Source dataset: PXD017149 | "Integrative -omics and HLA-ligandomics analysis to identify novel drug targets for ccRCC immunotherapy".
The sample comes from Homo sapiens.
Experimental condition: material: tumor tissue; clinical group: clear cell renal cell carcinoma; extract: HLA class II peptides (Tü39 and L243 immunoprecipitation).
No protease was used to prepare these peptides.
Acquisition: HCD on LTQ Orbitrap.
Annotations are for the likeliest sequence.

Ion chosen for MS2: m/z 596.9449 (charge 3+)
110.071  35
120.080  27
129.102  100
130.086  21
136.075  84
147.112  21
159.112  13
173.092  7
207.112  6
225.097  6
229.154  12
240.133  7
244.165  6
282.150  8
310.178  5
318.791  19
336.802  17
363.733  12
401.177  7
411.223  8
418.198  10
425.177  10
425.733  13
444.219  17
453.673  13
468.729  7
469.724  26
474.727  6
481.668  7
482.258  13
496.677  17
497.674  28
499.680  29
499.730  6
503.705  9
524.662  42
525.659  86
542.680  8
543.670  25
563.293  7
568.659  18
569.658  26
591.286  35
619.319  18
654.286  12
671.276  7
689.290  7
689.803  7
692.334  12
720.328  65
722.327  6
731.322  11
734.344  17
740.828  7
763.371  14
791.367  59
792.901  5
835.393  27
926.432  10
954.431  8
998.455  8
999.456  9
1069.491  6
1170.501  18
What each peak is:
110.071 immonium H
120.080 immonium F
129.102 y1-H2O
130.086 y1-NH3
136.075 immonium Y
147.112 y1
173.092 int. AT
310.178 y2
411.223 y3
418.198 y7 2+
425.177 int. TDHA
444.219 b4
482.258 y4
499.730 y8 2+
563.293 a5
591.286 b5
619.319 y5
654.286 b11 2+
689.803 b12 2+
692.334 a6
720.328 b6
731.322 b13-H2O 2+
734.344 y6
763.371 a7
791.367 b7
835.393 y7
926.432 a8
954.431 b8
998.455 y8
999.456 y8 13C
1069.491 y9
1170.501 b10
Rank 1: SREAFEAYTDHATYK
Est. probability: 0.99
Elemental formula: C79H113N21O27
Calculated monoisotopic mass: 1787.8115 Da
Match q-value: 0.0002
From protein: Plexin-B2 (PLXNB2, O15031)
Location: 193-207
Organism: Homo sapiens
Neutral mass: 1787.813 Da
Order taken from the database: S1-A4